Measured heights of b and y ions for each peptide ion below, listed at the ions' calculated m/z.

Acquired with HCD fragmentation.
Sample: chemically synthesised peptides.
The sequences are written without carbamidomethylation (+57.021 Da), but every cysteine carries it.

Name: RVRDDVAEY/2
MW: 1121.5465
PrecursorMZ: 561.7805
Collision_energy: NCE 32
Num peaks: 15
182.081 14 y1
264.156 36 b4^2
311.124 4 y2
321.670 100 b5^2
371.204 11 b6^2
382.161 3 y3
406.722 18 b7^2
412.278 2 b3
471.244 59 b8^2
481.229 1 y4
527.305 8 b4
596.256 2 y5
642.332 3 b5
812.437 1 b7
966.453 2 y8

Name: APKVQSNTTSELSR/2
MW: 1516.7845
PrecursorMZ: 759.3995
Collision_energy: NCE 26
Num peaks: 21
169.097 11 b2
175.119 2 y1
262.151 5 y2
297.192 33 b3
375.235 9 y3
396.261 47 b4
504.278 2 y4
524.319 20 b5
591.310 7 y5
611.351 4 b6
675.355 100 y12^2
692.357 6 y6
723.881 55 y13^2
725.394 3 b7
793.405 11 y7
907.448 14 y8
994.480 38 y9
1122.539 64 y10
1221.607 44 y11
1256.648 2 b12
1349.702 9 y12

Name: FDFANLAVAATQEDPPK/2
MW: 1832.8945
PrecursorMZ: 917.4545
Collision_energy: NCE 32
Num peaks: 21
147.113 6 y1
244.166 14 y2
263.103 13 b2
341.218 100 y3
410.171 11 b3
456.245 5 y4
481.208 4 b4
585.288 3 y5
595.251 3 b5
708.335 6 b6
713.346 3 y6
779.372 4 b7
814.394 8 y7
878.441 2 b8
885.431 18 y8
956.468 31 y9
1055.537 26 y10
1126.574 35 y11
1239.658 8 y12
1353.701 9 y13
1424.738 3 y14

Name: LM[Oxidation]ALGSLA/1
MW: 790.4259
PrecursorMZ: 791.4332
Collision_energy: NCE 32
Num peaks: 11
203.139 3 y2
261.127 42 b2
290.171 2 y3
332.164 100 b3
347.193 2 y4
445.248 12 b4
460.277 4 y5
502.269 4 b5
531.314 5 y6
589.301 7 b6
702.385 2 b7

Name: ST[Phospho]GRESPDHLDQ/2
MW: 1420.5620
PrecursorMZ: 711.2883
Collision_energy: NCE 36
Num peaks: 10
147.076 94 y1
262.103 100 y2
375.187 28 y3
512.246 53 y4
524.198 17 b9^2
577.265 26 y10^2
627.273 11 y5
724.326 31 y6
811.358 12 y7
910.330 20 b8